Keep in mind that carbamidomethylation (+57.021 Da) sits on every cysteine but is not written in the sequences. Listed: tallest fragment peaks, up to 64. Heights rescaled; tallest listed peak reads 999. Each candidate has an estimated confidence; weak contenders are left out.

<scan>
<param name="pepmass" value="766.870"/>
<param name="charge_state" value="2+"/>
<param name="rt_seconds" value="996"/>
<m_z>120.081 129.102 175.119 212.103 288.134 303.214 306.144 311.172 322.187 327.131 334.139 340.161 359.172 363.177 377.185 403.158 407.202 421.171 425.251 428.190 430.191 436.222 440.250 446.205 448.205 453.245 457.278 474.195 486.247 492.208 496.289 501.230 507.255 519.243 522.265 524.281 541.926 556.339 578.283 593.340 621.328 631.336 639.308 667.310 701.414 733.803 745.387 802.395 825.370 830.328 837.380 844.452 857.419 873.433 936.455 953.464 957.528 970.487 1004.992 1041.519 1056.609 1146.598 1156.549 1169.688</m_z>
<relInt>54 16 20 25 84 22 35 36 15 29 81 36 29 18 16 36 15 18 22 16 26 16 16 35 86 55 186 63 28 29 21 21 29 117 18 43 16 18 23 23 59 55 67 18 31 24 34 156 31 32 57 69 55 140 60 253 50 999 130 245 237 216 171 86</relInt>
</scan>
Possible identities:
#1 ASFADAPAGNIANGEK 0.99
Modified residues: none
Intensity explained: 56%
Cleavages seen: 8 of 15
Precursor neutral mass: 1531.725 Da
Specificity: one end was not made by the enzyme
Order not shown by the fragments: A1-F3, I11-K16
Assigned peaks: y10 (970.487), y10-NH3 (953.464), y11 (1041.519), y12 (1156.549), y8 (802.395), y9 (873.433), b3-H2O (288.134), int. FAD (334.139), b5-H2O (474.195), y6 (631.336), int. PAGNI (453.245), Imm-F (120.081), int. PAGNIA (524.281), int. PAGN (340.161), b3 (306.144), y7 (745.387), b5 (492.208), b4-H2O (359.172), y4-NH3 (430.191), y5-NH3 (501.230), int. SFAD (421.171), b4 (377.185), y1-H2O (129.102)

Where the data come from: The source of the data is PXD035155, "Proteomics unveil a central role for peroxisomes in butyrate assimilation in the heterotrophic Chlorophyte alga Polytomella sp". Sample source (organism): Polytomella sp. SAG 198.80. Protease for the digest: trypsin. Instrument of acquisition: Q Exactive HF.